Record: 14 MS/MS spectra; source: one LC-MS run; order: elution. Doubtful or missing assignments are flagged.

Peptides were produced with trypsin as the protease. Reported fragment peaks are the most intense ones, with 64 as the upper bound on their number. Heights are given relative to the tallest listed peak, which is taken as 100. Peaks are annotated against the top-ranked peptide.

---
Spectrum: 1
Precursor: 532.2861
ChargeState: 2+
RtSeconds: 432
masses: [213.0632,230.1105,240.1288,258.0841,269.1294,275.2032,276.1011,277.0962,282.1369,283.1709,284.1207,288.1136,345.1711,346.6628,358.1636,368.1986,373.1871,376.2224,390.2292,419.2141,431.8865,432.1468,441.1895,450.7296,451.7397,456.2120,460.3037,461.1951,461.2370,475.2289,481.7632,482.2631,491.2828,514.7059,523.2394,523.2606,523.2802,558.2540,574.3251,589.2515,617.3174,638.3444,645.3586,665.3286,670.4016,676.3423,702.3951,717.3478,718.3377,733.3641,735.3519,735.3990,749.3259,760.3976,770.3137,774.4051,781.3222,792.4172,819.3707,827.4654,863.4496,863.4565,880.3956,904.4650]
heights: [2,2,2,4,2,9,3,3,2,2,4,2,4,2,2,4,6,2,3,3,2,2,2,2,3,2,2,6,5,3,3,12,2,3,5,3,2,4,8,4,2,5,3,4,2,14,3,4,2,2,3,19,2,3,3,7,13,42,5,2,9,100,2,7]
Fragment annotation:
| m/z | ion |
|---|---|
| 863.4565 | y8 |
| 792.4172 | y7 |
| 735.3990 | y6 |
| 275.2032 | y2 |
| 774.4051 | y7-H2O |
| 461.1951 | int PFTD |
| 638.3444 | y5 |
| 368.1986 | y6^2 |
| 345.1711 | int TDK |
| 481.7632 | y9^2 |
| 390.2292 | y3 |
| 491.2828 | y4 |
| 450.7296 | b9-NH3^2 |
| 523.2802 | p-H2O^2 |
Candidate sequences:
1) TVAGPFTDKK (99%)
Explained intensity: 52% | Order taken from the database: none

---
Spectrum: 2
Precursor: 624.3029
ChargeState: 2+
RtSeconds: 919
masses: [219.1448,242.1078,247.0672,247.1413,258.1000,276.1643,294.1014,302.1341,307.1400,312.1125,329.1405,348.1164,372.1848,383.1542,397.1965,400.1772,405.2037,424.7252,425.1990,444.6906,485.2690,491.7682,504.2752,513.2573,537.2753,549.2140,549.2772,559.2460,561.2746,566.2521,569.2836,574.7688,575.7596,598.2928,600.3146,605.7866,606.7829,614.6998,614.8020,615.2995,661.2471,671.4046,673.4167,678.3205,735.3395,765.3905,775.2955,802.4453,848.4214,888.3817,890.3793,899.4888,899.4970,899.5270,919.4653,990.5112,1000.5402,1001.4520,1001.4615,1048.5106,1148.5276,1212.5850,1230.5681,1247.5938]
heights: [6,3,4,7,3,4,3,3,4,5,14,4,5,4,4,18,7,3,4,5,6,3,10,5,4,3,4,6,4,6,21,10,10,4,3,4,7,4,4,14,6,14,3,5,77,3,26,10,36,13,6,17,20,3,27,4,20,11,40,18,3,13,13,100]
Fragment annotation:
| m/z | ion |
|---|---|
| 1247.5938 | p |
| 1001.4615 | y8 |
| 775.2955 | y6 |
| 615.2995 | p-H2O^2 |
| 888.3817 | y7 |
| 574.7688 | y9^2 |
| 247.1413 | b2 |
| 661.2471 | y5 |
| 566.2521 | y9-NH3^2 |
| 219.1448 | a2 |
| 444.6906 | y7^2 |
| 307.1400 | y2 |
| 1148.5276 | y9 |
Candidate sequences:
1) VFIINC[Carbamidomethyl]HGC[Carbamidomethyl]K (99%)
Explained intensity: 33% | Order taken from the database: C6-G8, C9-K10
Probably co-isolated: MDTPMPEAVKK [z=2] - y6 671.4046, y7 802.4453, y8 899.4970, y9 1000.5402

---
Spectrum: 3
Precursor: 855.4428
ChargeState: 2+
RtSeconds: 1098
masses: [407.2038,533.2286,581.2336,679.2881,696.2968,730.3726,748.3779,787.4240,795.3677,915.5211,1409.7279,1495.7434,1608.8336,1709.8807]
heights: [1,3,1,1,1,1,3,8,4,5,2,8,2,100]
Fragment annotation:
| m/z | ion |
|---|---|
| 1709.8807 | p |
| 1495.7434 | y14 |
| 787.4240 | y8 |
| 915.5211 | y9 |
| 795.3677 | b7 |
| 533.2286 | b5 |
| 748.3779 | y14^2 |
| 1608.8336 | y15 |
| 696.2968 | b6 |
Candidate sequences:
1) TLSC[Carbamidomethyl]AYVKPTQSGGIK (90%)
Explained intensity: 95% | Order taken from the database: S3-A5, P9-K16

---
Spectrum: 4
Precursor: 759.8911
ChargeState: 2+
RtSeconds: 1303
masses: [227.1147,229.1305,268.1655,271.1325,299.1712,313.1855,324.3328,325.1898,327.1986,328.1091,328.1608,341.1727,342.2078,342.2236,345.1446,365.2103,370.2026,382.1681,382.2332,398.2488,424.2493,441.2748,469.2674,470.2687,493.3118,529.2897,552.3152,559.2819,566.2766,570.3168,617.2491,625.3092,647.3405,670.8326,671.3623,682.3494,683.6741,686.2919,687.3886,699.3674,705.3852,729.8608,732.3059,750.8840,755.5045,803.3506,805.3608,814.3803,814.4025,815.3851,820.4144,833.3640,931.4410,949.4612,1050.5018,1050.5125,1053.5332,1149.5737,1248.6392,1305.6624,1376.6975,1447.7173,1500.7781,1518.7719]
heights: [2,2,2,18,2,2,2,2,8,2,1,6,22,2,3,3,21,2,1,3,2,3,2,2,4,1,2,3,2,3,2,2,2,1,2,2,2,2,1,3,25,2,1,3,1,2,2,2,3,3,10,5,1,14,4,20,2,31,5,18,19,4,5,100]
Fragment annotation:
| m/z | ion |
|---|---|
| 1518.7719 | p |
| 1149.5737 | y10 |
| 705.3852 | y6 |
| 370.2026 | b5 |
| 1050.5125 | y9 |
| 1376.6975 | y13 |
| 1305.6624 | y12 |
| 949.4612 | y8 |
| 820.4144 | y7 |
| 327.1986 | int AGVV |
| 1248.6392 | y11 |
| 1447.7173 | y14 |
| 493.3118 | y4 |
| 559.2819 | int PDKFA |
| 570.3168 | b7 |
| 750.8840 | p-H2O^2 |
| 365.2103 | y3 |
| 699.3674 | b8 |
| 814.4025 | b9 |
| 299.1712 | int AAGV |
| 552.3152 | b7-H2O |
| 469.2674 | b6 |
| 566.2766 | y10-H2O^2 |
| 931.4410 | y8-H2O |
| 687.3886 | y6-H2O |
Candidate sequences:
1) AAAGVVTEDPDKFAK (99%)
Explained intensity: 71% | Order taken from the database: P10-D11, F13-K15

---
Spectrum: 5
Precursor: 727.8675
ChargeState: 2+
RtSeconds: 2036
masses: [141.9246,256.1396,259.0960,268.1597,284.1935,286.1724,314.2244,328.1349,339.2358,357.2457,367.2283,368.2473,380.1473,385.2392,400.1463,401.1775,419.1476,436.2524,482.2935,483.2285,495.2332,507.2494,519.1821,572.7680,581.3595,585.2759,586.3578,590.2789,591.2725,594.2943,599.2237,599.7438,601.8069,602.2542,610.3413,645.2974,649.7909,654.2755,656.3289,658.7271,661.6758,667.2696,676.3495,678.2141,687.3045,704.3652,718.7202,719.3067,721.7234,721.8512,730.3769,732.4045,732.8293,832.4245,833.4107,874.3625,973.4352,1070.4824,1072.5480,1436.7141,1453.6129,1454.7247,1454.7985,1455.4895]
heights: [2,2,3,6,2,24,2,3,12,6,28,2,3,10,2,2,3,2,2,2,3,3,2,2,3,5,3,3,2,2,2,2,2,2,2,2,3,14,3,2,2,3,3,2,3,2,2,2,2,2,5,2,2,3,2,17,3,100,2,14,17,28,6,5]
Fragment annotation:
| m/z | ion |
|---|---|
| 1070.4824 | y10 |
| 367.2283 | b4-H2O |
| 286.1724 | b3 |
| 874.3625 | y8 |
| 654.2755 | y6 |
| 385.2392 | b4 |
| 268.1597 | b3-H2O |
| 357.2457 | a4 |
| 585.2759 | y11^2 |
| 581.3595 | b6 |
| 973.4352 | y9 |
| 482.2935 | b5 |
Candidate sequences:
1) IATVPVGYGDGYSR (90%)
Explained intensity: 54% | Order taken from the database: I1-T3, G7-Y8, G9-R14

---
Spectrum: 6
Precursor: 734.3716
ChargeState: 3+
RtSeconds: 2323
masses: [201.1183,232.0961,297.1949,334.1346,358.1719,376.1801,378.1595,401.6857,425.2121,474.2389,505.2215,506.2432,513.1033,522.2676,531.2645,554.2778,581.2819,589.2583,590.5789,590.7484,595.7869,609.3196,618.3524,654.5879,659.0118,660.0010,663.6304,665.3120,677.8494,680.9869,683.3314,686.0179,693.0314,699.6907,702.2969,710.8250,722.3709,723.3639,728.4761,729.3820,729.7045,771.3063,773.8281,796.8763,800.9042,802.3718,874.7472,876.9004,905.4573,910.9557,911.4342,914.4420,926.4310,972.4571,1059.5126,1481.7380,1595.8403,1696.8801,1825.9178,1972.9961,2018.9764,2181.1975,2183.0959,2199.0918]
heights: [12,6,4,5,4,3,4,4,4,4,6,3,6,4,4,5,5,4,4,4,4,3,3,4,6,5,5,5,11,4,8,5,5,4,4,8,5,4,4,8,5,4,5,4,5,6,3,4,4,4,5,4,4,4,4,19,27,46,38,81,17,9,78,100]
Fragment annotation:
| m/z | ion |
|---|---|
| 1972.9961 | y16 |
| 1696.8801 | y14 |
| 1825.9178 | y15 |
| 1595.8403 | y13 |
| 201.1183 | a2 |
| 677.8494 | y11^2 |
| 802.3718 | y6 |
| 505.2215 | b4 |
| 665.3120 | y5 |
| 401.6857 | y6^2 |
| 358.1719 | b3-H2O |
| 1059.5126 | y8 |
| 376.1801 | b3 |
Candidate sequences:
1) EVFETLQPVVEKHPEYEK (90%)
Explained intensity: 37% | Order taken from the database: E1-V2, L6-Q7, P8-V10, E11-K12, P14-K18

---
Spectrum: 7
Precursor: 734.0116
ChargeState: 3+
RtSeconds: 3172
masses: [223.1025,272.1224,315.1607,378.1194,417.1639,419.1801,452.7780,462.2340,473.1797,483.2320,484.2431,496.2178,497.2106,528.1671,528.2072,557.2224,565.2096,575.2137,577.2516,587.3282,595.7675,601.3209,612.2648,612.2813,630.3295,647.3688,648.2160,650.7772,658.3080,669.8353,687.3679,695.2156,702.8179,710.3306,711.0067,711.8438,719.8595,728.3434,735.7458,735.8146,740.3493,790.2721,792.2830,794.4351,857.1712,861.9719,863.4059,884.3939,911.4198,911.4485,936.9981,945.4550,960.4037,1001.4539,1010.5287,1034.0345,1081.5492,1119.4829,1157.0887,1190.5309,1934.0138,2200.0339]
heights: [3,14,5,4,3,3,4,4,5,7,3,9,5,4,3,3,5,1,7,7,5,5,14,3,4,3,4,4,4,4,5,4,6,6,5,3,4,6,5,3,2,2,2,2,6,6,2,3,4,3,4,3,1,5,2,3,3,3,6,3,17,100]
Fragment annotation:
| m/z | ion |
|---|---|
| 2200.0339 | p |
| 496.2178 | b9^2 |
| 577.2516 | b5 |
| 728.3434 | p-NH3^3 |
| 595.7675 | b11^2 |
| 315.1607 | b3 |
| 462.2340 | b4 |
| 669.8353 | y11^2 |
| 911.4485 | y7 |
| 612.2813 | y5 |
| 1190.5309 | b11 |
| 1119.4829 | b10 |
| 1081.5492 | y9 |
| 1010.5287 | y8 |
Candidate sequences:
1) AKDFDDAVEQAVWLEHGNR (90%)
Explained intensity: 41% | Order taken from the database: A1-D3, D6-V8, W13-L14, E15-R19

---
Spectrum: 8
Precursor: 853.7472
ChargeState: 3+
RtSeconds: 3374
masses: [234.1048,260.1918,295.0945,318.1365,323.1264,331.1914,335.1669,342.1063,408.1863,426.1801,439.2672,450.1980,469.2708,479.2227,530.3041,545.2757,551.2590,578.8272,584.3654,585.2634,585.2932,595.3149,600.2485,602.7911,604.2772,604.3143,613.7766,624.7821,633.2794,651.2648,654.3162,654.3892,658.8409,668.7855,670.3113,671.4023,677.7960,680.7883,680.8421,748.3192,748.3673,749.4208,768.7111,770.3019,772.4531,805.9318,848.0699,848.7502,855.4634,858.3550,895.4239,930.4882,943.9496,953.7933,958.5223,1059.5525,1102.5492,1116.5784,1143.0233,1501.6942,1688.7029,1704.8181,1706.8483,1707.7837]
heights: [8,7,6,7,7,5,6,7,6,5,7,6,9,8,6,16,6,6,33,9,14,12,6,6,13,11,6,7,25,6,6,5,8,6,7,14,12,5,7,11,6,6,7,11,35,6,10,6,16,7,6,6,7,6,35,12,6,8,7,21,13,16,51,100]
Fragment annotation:
| m/z | ion |
|---|---|
| 958.5223 | y9 |
| 772.4531 | y7 |
| 584.3654 | y5 |
| 671.4023 | y6 |
| 585.2932 | b6 |
| 595.3149 | y11-NH3^2 |
| 1059.5525 | y10 |
| 848.0699 | p-NH3^3 |
| 658.8409 | y13-H2O^2 |
| 260.1918 | y2 |
| 748.3673 | b7 |
| 895.4239 | b8 |
| 654.3892 | y6-NH3 |
Candidate sequences:
1) VAAQNTYFENSGAFTGETSPQVLK (90%)
Explained intensity: 26% | Order taken from the database: V1-T6, E9-F14, G16-E17, P20-V22, L23-K24

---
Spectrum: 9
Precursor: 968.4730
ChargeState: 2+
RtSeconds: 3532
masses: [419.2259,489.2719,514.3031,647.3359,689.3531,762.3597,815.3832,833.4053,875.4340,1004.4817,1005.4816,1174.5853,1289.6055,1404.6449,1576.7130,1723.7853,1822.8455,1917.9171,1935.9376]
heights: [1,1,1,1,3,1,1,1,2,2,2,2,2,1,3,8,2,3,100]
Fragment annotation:
| m/z | ion |
|---|---|
| 1935.9376 | p |
| 1723.7853 | y15 |
| 1576.7130 | y14 |
| 689.3531 | y6 |
| 875.4340 | y7 |
| 1005.4816 | y8 isotope |
| 1174.5853 | y10 |
| 1822.8455 | y16 |
| 1289.6055 | y11 |
| 1004.4817 | y8 |
| 762.3597 | b7 |
| 647.3359 | b6 |
| 1404.6449 | y12 |
| 514.3031 | b5-H2O |
| 815.3832 | b8-H2O |
| 833.4053 | b8 |
| 419.2259 | int VFTA |
| 489.2719 | y4 |
Candidate sequences:
1) IVFTADDAVEWAERGEK (99%)
Explained intensity: 98% | Order taken from the database: T4-A5, A12-E13, R14-K17

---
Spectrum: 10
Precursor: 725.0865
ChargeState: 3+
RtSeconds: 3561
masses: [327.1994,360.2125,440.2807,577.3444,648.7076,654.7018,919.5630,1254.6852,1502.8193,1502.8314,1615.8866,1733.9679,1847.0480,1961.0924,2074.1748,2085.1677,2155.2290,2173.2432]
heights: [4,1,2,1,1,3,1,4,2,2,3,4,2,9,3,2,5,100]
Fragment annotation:
| m/z | ion |
|---|---|
| 2173.2432 | p |
| 1961.0924 | y18 |
| 1254.6852 | y12 |
| 327.1994 | b3 |
| 1733.9679 | y16 |
| 2074.1748 | y19 |
| 1615.8866 | b14 |
| 1502.8193 | b13 |
| 440.2807 | b4 |
| 1847.0480 | y17 |
| 919.5630 | b8 |
| 577.3444 | b5 |
Candidate sequences:
1) VINIHTIKPLDEELVVAAAK (90%)
Explained intensity: 90% | Order taken from the database: T6-K8, P9-E13, V15-K20

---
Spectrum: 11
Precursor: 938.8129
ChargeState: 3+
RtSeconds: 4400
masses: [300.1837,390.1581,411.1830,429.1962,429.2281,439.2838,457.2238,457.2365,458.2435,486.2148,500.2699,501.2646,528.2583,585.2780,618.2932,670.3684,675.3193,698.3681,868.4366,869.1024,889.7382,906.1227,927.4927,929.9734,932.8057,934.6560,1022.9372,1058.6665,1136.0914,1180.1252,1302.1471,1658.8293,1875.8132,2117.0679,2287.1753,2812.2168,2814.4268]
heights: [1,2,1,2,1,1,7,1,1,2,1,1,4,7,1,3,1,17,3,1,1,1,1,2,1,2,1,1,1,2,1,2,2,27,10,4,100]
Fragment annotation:
| m/z | ion |
|---|---|
| 2814.4268 | p |
| 2117.0679 | y18 |
| 698.3681 | b7 |
| 2287.1753 | y20 |
| 585.2780 | b6 |
| 457.2238 | b4 |
| 528.2583 | b5 |
| 670.3684 | a7 |
| 929.9734 | b17^2 |
| 429.1962 | int LDEA |
| 429.2281 | a4 |
| 500.2699 | a5 |
| 300.1837 | a3 |
| 932.8057 | p-H2O^3 |
Candidate sequences:
1) VLDEAGLPYEVFSNVKPNPPVEC[Carbamidomethyl]IK (60%)

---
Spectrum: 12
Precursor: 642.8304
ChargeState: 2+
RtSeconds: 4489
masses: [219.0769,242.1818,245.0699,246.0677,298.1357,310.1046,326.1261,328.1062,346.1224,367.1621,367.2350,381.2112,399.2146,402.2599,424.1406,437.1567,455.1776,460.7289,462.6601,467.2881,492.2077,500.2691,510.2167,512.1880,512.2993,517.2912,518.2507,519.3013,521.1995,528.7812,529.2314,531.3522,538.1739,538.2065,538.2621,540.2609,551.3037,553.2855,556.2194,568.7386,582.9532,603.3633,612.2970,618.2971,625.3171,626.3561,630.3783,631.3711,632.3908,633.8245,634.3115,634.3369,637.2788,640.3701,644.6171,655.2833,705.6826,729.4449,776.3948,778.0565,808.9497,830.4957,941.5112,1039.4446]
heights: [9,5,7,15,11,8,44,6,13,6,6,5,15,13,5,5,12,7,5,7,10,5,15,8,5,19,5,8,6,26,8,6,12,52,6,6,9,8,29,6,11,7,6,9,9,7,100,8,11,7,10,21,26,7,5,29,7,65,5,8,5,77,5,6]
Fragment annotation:
| m/z | ion |
|---|---|
| 630.3783 | y6 |
| 830.4957 | y8 |
| 729.4449 | y7 |
| 538.2065 | b5-H2O |
| 326.1261 | b3 |
| 556.2194 | b5 |
| 655.2833 | b6 |
| 637.2788 | b6-H2O |
| 528.7812 | y10-H2O^2 |
| 634.3369 | p-NH3^2 |
| 517.2912 | y5 |
| 346.1224 | int DET |
| 402.2599 | y4 |
| 455.1776 | b4 |
| 298.1357 | a3 |
| 633.8245 | p-H2O^2 |
| 941.5112 | y9-H2O |
| 500.2691 | y5-NH3 |
| 437.1567 | b4-H2O |
Candidate sequences:
1) [Gln->pyro-Glu]-QVDETVLDALAK (90%)
Explained intensity: 62% | Order taken from the database: Q1-D3, A9-K12

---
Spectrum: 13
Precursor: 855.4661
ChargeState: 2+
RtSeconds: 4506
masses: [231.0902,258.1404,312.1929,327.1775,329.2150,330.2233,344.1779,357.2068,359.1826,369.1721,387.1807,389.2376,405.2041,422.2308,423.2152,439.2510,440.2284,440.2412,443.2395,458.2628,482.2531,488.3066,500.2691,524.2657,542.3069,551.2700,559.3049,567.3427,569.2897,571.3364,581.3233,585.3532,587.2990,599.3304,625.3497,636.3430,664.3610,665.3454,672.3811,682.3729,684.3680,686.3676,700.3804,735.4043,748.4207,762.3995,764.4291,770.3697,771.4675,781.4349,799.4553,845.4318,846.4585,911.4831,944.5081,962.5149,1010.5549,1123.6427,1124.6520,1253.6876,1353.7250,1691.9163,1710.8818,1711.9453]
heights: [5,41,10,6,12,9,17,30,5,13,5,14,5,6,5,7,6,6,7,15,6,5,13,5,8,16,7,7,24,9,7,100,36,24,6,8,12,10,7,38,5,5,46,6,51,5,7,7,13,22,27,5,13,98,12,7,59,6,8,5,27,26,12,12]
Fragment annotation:
| m/z | ion |
|---|---|
| 585.3532 | y5 |
| 911.4831 | y7 |
| 1010.5549 | y8 |
| 748.4207 | y6 |
| 700.3804 | b7 |
| 258.1404 | b3 |
| 682.3729 | b7-H2O |
| 587.2990 | b6 |
| 357.2068 | b4 |
| 799.4553 | b8 |
| 1353.7250 | y11 |
| 569.2897 | b6-H2O |
| 781.4349 | b8-H2O |
| 344.1779 | int TEL |
| 458.2628 | b5 |
| 389.2376 | y3 |
| 846.4585 | p-H2O^2 |
| 329.2150 | a4 |
| 944.5081 | b9-H2O |
| 1124.6520 | y9 isotope |
| 439.2510 | int PVLE |
| 559.3049 | a6 |
| 962.5149 | b9 |
| 567.3427 | y5-H2O |
| 1123.6427 | y9 |
| 488.3066 | y4 |
Candidate sequences:
1) SLGVTELVYYPVLEK (99%)
Explained intensity: 69% | Order taken from the database: S1-G3, L13-K15

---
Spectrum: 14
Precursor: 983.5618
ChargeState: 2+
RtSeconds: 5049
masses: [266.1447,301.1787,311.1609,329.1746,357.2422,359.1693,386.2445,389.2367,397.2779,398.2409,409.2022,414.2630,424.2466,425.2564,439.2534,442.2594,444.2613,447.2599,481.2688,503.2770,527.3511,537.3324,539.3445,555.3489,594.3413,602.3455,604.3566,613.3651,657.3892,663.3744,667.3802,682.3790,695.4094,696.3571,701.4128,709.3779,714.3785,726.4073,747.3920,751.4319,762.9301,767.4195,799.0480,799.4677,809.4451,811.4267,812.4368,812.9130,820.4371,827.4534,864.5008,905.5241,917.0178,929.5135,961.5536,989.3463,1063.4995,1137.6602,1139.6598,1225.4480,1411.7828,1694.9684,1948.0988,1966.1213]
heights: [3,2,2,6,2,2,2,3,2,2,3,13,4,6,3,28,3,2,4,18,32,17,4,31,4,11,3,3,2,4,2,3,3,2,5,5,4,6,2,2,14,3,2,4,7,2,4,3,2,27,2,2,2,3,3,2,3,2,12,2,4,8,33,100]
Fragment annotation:
| m/z | ion |
|---|---|
| 527.3511 | a6 |
| 555.3489 | b6 |
| 442.2594 | b5 |
| 827.4534 | b9 |
| 537.3324 | b6-H2O |
| 762.9301 | y14^2 |
| 1139.6598 | y10 |
| 602.3455 | y5 |
| 1694.9684 | y16 |
| 809.4451 | b9-H2O |
| 329.1746 | b4 |
| 726.4073 | b8 |
| 701.4128 | y6 |
| 709.3779 | b8-NH3 |
| 424.2466 | b5-H2O |
| 1411.7828 | y13 |
| 812.4368 | y7-H2O |
| 929.5135 | y8 |
| 439.2534 | int PLVE |
| 397.2779 | int LGLI |
Candidate sequences:
1) GTLGLIGNTPLVEVINVEK (90%)
Explained intensity: 45% | Order taken from the database: G1-L3, G7-N8, P10-L11, V12-E13, I15-K19